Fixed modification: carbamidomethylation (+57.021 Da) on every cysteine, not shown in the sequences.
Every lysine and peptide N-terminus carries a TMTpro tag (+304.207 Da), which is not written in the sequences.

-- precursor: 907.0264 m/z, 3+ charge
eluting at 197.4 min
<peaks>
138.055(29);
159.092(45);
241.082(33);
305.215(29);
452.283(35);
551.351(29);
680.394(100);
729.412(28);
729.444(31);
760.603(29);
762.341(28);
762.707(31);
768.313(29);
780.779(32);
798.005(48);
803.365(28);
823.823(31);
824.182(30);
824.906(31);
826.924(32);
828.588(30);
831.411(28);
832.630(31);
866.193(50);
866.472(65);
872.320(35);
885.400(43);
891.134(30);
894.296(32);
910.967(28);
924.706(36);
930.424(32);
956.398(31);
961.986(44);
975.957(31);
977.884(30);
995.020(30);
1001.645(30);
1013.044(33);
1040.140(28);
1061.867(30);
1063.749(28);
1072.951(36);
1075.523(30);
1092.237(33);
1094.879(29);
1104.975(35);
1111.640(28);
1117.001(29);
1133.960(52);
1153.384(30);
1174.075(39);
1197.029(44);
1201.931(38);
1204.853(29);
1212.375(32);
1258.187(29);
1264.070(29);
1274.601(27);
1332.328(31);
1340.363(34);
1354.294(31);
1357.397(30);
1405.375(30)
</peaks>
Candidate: FVEWLQNAEEES[Phospho]ES[Phospho]EGEEN
How sure: tentative, 60%
Lower-ranked matches: another sequence or form (tentative, 40%)
Precursor neutral mass: 2718.057 Da
Peak assignments: 452.283: b1, 551.351: b2, 680.394: b3, 866.472: b4, 159.092: imm. W, 305.215: whole tag

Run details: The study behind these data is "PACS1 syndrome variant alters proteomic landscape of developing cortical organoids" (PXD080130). Sample from Homo sapiens. Sample details: material: cortical organoids. Digest: trypsin. Acquisition: HCD on Orbitrap Fusion Lumos.